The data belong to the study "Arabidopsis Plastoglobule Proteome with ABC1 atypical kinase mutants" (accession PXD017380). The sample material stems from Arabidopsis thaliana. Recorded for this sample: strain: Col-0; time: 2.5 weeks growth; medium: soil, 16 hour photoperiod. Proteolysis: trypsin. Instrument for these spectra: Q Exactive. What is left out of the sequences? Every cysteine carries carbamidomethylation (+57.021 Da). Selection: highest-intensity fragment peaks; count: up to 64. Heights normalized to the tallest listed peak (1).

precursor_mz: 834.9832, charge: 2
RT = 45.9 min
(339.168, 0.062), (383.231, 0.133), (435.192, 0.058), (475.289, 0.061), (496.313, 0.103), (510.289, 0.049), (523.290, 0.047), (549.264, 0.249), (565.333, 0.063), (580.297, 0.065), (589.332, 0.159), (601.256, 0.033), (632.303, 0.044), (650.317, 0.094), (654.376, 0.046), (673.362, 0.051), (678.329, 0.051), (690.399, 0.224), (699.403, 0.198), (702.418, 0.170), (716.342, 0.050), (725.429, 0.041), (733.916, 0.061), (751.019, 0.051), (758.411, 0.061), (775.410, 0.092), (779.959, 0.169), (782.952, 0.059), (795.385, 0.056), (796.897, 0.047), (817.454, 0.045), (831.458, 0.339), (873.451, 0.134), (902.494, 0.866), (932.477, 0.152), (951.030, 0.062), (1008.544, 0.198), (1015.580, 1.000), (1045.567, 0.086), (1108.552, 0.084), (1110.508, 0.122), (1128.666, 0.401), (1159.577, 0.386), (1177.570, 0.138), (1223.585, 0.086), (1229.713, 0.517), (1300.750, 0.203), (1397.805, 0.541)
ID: ALSPATLLAELNTIGGK, probability 0.99
Share of listed intensity explained: 63%
Neutral mass: 1667.952 Da
Assigned peaks: 1015.580 = y10 | 902.494 = y9 | 1397.805 = y14 | 1229.713 = y12 | 1128.666 = y11 | 831.458 = y8 | 690.399 = y14-H2O++ | 1300.750 = y13 | 699.403 = y14++ | 702.418 = y7 | 589.332 = y6 | 383.231 = PATL internal | 496.313 = PATLL internal | 733.916 = y15-H2O++ | 475.289 = y5 | 523.290 = b6-H2O